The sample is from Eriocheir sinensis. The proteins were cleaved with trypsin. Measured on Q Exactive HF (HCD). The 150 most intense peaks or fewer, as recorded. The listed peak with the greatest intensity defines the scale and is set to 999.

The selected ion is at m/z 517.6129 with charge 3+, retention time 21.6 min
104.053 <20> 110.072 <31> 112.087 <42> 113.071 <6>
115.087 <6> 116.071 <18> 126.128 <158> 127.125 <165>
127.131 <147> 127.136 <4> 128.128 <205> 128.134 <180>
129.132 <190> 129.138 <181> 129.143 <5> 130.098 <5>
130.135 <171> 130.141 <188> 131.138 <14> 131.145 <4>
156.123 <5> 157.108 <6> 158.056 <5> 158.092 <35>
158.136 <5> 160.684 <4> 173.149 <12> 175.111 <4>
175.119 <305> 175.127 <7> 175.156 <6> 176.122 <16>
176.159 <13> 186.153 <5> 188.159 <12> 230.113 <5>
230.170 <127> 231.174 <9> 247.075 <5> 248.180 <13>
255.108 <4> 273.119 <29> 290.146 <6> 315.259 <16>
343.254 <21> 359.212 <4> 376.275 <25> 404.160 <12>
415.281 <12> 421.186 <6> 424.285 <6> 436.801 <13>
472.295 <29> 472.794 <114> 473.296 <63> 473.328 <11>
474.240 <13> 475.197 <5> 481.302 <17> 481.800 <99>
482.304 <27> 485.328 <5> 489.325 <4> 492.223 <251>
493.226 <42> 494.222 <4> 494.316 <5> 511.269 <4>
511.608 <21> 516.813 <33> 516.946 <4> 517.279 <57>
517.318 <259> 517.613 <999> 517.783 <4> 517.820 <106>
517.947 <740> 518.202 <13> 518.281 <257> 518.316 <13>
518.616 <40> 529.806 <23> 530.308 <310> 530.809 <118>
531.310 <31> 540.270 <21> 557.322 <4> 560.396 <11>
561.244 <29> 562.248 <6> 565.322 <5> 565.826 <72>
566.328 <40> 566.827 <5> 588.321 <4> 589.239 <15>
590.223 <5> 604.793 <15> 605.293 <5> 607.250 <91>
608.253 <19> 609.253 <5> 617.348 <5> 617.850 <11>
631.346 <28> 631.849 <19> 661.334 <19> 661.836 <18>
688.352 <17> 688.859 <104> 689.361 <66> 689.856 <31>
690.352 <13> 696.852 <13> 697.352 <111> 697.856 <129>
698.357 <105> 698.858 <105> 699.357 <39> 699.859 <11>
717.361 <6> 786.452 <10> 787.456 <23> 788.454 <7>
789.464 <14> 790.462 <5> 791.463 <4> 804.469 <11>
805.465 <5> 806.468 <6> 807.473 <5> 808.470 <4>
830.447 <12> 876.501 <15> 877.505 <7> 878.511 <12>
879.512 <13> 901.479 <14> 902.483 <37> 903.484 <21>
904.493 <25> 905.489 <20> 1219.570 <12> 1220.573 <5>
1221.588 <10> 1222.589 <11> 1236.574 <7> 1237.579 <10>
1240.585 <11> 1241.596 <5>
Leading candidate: [TMT6plex]-LEK[TMT6plex]DN[Deamidated]AMDR
Probability correct: 99%
Competing matches: none found
Molecular formula: C59[13C]8H113N15[15N]2O22S
Intensity explained: 75%
Cleavages seen: 8 of 8
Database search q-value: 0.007
Order taken from the database: none
Fragment matches: 104.053 Imm-M | 112.087 Imm-R-NH3 | 126.128 tag reporter | 127.125 tag reporter | 127.131 tag reporter | 127.136 tag reporter | 128.128 tag reporter | 128.134 tag reporter | 129.132 tag reporter | 129.138 tag reporter | 129.143 tag reporter | 130.135 tag reporter | 130.141 tag reporter | 131.138 tag reporter | 131.145 tag reporter | 157.108 y1-H2O | 158.092 y1-NH3 | 175.119 y1 | 176.122 y1 13C | 230.170 intact tag | 231.174 intact tag 13C | 247.075 internal MD | 273.119 y2-NH3 | 290.146 y2 | 315.259 a1 | 343.254 b1 | 404.160 y3-NH3 | 415.281 b3++ | 421.186 y3 | 472.295 b2 | 472.794 b4++ | 473.296 b4++ 13C | 475.197 y4-NH3 | 492.223 y4 | 493.226 y4 13C | 511.608 prec-H2O+++ | 517.613 prec+++ | 517.947 prec+++ 13C | 518.281 prec+++ 13C2 | 518.616 prec+++ 13C3 | 530.308 b5++ | 530.809 b5++ 13C | 531.310 b5++ 13C2 | 540.270 y7++ | 565.826 b6++ | 566.328 b6++ 13C | 566.827 b6++ 13C2 | 588.321 internal K[TMT6plex]DN[Deamidated] | 589.239 y5-H2O | 590.223 y5-NH3 | 604.793 y8++ | 605.293 y8++ 13C | 607.250 y5 | 608.253 y5 13C | 609.253 y5 13C2 | 631.346 b7++ | 631.849 b7++ 13C | 688.859 b8++ | 689.361 b8++ 13C | 717.361 internal EK[TMT6plex]DN[Deamidated]